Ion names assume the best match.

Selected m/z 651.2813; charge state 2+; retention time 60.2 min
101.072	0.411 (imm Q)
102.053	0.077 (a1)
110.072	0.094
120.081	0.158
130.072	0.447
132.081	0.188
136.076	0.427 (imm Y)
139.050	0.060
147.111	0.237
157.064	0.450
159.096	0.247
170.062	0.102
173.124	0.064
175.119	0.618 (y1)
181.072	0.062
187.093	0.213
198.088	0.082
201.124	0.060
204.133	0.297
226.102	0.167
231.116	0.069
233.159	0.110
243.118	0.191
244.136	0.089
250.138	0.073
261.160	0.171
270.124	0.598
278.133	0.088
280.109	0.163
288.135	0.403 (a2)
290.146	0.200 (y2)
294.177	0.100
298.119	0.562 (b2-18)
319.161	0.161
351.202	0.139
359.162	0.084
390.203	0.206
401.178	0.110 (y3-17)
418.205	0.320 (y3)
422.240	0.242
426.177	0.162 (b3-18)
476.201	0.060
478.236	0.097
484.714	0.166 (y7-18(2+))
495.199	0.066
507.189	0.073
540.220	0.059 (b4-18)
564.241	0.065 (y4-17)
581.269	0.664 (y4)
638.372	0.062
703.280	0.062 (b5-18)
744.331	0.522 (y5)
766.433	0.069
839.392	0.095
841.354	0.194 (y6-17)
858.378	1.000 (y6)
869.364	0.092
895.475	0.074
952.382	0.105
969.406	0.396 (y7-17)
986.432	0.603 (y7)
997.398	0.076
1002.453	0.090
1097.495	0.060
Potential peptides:
  EWQNYYQDR	0.99
Theoretical neutral mass: 1300.5473 Da
Bonds covered: 7 of 8
Protein match: Nuclear calmodulin-binding protein (URP, Q9YHD2)
Position in protein: 736-744
Protein's organism: Gallus gallus
Measured neutral mass: 1300.548 Da
Stretches of unproven order: E1-W2

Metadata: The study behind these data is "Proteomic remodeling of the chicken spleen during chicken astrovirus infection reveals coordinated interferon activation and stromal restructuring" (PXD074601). organism=Gallus gallus. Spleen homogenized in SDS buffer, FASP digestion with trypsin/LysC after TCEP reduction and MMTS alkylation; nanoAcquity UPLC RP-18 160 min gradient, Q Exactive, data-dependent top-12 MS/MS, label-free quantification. Sample conditions: strain: specific-pathogen-free White Leghorn; material: spleen; time: 4 days post-infection. Cleaved with trypsin. Measurements were performed with Q Exactive as the instrument.